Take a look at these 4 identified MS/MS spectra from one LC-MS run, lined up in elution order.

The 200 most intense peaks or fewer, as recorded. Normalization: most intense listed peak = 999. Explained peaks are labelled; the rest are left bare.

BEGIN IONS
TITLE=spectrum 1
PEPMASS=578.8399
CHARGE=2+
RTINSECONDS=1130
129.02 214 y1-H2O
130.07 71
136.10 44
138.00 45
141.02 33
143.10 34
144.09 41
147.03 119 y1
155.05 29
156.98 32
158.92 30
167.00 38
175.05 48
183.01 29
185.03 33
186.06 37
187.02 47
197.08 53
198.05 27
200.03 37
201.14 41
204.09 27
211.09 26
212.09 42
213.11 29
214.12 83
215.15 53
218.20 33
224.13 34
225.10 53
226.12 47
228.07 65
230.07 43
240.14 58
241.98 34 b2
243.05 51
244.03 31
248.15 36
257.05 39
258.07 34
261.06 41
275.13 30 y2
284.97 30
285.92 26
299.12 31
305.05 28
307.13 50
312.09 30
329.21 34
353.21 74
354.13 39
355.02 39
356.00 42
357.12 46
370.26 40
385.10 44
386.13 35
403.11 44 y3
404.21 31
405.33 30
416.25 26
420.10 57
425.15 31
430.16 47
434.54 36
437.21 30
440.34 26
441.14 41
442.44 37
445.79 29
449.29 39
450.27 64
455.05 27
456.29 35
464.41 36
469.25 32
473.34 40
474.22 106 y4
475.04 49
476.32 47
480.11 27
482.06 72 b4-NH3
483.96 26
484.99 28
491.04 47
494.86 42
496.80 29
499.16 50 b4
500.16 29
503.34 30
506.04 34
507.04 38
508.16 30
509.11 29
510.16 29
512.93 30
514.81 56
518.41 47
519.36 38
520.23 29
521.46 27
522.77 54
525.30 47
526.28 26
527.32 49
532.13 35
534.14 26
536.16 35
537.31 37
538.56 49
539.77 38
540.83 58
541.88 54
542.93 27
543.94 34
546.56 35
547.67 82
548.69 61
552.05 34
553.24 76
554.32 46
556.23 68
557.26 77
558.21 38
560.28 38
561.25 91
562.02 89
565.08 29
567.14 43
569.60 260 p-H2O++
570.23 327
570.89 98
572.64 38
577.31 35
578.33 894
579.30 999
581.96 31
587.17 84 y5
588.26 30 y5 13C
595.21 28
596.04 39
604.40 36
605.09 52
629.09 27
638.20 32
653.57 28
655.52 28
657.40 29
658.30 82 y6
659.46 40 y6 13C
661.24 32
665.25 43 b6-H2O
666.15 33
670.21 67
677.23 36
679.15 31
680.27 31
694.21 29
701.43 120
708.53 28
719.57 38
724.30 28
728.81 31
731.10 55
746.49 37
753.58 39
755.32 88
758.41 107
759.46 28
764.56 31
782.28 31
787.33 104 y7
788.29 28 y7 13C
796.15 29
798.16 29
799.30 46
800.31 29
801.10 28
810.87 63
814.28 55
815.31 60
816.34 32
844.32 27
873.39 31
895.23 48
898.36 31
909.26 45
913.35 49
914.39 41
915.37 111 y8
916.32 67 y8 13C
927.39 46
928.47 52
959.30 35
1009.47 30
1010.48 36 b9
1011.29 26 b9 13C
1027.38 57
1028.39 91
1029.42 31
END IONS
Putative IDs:
- QLQEAIAQKK, probability 99%
PTMs: none
Error: +3.5 ppm
Intensity explained: 14%
Order not fixed by the main ion series: Q1-L2

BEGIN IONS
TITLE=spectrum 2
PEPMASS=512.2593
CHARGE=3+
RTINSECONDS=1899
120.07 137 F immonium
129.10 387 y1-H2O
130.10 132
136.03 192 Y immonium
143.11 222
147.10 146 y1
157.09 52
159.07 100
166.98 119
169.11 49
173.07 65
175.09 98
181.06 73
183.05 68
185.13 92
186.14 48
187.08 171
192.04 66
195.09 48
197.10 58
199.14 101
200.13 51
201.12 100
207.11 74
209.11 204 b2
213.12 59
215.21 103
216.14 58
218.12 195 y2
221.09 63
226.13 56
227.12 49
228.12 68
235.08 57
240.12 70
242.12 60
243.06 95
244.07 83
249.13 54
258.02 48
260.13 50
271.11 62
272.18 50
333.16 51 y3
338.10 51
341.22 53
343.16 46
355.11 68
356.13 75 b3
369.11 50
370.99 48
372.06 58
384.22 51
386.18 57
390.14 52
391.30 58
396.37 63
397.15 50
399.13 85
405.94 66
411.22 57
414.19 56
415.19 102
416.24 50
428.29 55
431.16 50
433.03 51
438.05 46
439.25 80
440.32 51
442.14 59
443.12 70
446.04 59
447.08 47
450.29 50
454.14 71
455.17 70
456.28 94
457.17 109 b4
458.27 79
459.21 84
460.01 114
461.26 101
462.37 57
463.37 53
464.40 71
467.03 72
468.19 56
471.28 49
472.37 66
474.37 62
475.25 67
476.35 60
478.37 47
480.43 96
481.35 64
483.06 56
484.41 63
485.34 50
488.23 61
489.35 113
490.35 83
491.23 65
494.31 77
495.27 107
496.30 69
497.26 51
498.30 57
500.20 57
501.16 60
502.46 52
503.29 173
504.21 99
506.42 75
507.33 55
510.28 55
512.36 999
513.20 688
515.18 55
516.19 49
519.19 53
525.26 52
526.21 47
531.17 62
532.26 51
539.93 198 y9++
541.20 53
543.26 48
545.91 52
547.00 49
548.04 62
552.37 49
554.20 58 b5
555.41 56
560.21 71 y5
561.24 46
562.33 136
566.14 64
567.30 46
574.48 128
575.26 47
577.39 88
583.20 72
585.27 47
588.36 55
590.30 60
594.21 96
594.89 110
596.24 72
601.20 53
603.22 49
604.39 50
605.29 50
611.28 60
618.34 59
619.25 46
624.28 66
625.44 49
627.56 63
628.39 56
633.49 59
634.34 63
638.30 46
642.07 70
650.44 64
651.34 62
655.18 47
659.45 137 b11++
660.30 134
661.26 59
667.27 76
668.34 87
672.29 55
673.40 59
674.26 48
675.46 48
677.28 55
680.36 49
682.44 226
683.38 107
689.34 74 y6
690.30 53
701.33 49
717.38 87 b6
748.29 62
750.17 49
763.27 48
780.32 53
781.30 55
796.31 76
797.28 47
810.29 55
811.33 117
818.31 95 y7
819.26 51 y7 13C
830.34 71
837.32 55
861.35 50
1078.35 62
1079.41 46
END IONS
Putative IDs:
- AHFTPYEEVKDAK, probability 99%
PTMs: none
Error: +6.3 ppm
Intensity explained: 14%
Order not fixed by the main ion series: A1-H2, V9-K10

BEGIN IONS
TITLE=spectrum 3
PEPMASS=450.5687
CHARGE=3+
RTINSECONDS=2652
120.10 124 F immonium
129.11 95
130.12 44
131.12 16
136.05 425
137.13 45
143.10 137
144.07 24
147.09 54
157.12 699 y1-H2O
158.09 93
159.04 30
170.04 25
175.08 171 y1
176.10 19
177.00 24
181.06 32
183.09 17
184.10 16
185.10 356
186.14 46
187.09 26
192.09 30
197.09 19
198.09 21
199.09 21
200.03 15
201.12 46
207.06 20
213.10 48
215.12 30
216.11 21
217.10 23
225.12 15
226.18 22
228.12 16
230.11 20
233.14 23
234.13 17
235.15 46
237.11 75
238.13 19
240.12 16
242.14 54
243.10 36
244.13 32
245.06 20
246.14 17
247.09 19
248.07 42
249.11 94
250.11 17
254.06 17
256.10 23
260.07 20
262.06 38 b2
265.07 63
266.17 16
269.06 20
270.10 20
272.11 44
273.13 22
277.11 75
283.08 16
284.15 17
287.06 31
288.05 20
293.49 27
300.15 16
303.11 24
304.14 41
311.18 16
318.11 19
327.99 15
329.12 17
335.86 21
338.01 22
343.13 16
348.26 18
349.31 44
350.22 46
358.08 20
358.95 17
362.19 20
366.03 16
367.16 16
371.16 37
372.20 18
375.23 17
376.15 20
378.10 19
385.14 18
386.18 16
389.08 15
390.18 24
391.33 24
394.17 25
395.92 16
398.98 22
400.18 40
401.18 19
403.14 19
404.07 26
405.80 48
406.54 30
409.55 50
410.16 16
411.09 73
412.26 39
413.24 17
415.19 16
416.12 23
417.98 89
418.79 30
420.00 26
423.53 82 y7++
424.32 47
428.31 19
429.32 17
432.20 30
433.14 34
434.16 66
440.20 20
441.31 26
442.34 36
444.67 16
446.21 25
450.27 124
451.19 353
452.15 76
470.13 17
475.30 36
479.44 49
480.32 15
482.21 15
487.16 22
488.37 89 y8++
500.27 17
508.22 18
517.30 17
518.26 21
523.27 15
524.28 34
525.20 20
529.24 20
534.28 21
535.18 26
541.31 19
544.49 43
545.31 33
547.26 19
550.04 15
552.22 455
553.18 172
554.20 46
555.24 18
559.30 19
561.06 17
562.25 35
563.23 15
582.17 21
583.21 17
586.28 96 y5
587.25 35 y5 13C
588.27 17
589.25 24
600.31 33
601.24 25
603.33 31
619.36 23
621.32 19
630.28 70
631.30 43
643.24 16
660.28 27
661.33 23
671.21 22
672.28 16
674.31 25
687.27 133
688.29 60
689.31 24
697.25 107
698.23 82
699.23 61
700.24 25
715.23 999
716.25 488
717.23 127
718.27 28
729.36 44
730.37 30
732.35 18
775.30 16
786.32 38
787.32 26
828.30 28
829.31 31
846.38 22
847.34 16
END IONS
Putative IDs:
- NM[+15.9949]LEFLGEKPR, probability 90%
PTMs: oxidation on M2
Error: +2.5 ppm
Intensity explained: 13%
Order not fixed by the main ion series: N1-M2, F5-L6, G7-P10

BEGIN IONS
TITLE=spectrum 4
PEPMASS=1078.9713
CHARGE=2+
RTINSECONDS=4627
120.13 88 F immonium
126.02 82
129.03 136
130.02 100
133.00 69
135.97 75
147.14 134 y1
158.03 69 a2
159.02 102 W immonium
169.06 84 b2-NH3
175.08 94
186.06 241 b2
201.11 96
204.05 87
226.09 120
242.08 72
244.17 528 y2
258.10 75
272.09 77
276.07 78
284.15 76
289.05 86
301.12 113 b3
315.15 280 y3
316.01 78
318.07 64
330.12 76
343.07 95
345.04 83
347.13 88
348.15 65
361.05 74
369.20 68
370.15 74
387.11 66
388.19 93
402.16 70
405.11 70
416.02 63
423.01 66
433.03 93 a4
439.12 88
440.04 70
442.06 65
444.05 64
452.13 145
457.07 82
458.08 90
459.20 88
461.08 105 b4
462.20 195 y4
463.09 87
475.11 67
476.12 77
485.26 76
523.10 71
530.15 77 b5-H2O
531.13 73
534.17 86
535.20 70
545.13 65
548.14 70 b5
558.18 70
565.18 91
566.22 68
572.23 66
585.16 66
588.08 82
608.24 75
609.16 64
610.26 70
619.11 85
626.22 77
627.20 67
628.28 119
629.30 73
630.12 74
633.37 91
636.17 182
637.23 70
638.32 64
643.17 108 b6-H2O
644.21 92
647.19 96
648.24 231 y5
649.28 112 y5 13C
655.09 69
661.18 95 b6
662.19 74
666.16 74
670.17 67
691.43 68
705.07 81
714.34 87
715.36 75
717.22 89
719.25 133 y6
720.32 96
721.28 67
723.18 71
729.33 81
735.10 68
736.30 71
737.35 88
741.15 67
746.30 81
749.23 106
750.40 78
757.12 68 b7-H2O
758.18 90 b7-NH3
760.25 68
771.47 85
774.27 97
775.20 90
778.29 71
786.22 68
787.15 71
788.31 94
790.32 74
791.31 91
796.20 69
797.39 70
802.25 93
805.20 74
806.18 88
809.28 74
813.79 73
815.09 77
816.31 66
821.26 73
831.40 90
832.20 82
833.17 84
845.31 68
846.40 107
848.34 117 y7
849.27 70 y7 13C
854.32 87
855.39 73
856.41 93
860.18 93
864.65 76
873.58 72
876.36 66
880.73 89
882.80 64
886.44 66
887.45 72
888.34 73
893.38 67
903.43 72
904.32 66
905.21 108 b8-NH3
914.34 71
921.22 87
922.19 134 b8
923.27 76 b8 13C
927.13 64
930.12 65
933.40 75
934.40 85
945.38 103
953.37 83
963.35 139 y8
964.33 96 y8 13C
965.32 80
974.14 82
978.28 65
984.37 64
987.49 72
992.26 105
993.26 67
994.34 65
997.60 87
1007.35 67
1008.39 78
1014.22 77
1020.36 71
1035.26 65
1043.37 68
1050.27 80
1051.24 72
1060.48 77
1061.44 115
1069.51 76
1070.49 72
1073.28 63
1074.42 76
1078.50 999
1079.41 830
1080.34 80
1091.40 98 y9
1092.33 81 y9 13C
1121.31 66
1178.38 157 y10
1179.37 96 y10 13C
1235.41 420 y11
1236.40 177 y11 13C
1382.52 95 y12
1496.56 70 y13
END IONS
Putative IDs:
- NADC[+57.0215]SLNFGSQDEAWFAPK, probability 99%
PTMs: carbamidomethylation on C4
Error: +0.5 ppm
Intensity explained: 25%
Order not fixed by the main ion series: N1-A2

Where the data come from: The sample analysed here came from Exaiptasia diaphana. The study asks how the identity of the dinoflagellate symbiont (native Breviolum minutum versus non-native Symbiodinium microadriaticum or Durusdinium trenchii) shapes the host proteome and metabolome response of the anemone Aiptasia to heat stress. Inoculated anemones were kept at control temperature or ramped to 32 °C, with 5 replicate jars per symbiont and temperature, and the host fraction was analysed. The sample: material: host tissue fraction (symbionts removed). Digestion protease: trypsin. The measurements used Orbitrap Fusion Lumos as the mass spectrometer and HCD for fragmentation. Fragment masses are of low resolution, good to about 0.5 m/z.